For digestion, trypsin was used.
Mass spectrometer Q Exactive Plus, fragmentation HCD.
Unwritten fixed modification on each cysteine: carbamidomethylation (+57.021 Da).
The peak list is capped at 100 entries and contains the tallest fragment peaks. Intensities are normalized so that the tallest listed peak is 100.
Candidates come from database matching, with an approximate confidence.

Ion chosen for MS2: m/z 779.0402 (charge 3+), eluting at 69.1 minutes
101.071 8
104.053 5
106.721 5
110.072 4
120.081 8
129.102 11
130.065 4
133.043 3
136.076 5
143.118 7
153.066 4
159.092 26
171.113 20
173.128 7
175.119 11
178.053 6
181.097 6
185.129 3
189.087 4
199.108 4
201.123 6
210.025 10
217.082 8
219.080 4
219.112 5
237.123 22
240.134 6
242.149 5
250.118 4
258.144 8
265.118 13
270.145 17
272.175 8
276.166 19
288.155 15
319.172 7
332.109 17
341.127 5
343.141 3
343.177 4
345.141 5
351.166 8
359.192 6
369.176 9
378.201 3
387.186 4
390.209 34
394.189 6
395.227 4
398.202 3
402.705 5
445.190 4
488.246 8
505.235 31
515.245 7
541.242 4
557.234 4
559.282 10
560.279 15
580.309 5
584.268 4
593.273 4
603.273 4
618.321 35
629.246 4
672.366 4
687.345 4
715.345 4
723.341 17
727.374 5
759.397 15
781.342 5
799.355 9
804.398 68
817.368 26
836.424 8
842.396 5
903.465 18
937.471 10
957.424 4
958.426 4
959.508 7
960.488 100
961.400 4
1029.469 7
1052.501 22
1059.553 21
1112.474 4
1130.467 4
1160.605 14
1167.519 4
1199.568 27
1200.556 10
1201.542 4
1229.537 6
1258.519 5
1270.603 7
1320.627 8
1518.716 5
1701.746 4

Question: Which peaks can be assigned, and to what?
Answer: 101.071 -> immonium Q, 133.043 -> immonium C(cam), 143.118 -> a2, 159.092 -> immonium W, 171.113 -> b2, 173.128 -> int. TV-28, 175.119 -> y1, 181.097 -> int. PT-18, 189.087 -> int. SE-28, 199.108 -> int. PT, 201.123 -> int. TV, 217.082 -> int. SE, 240.134 -> b3-18, 258.144 -> b3, 319.172 -> y3, 343.177 -> int. GVW, 345.141 -> int. SEQ, 359.192 -> a4, 369.176 -> b4-18, 387.186 -> b4, 390.209 -> y4, 394.189 -> y7-17^2, 402.705 -> y7^2, 505.235 -> y5, 515.245 -> b5, 584.268 -> b6-18, 618.321 -> y6, 799.355 -> b8-18, 804.398 -> y7, 817.368 -> b8, 903.465 -> y8, 960.488 -> y9, 1059.553 -> y10, 1160.605 -> y11, 1320.627 -> y12

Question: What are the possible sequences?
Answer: VASEQSSQPTCTVGVWIDAGSR (0.99)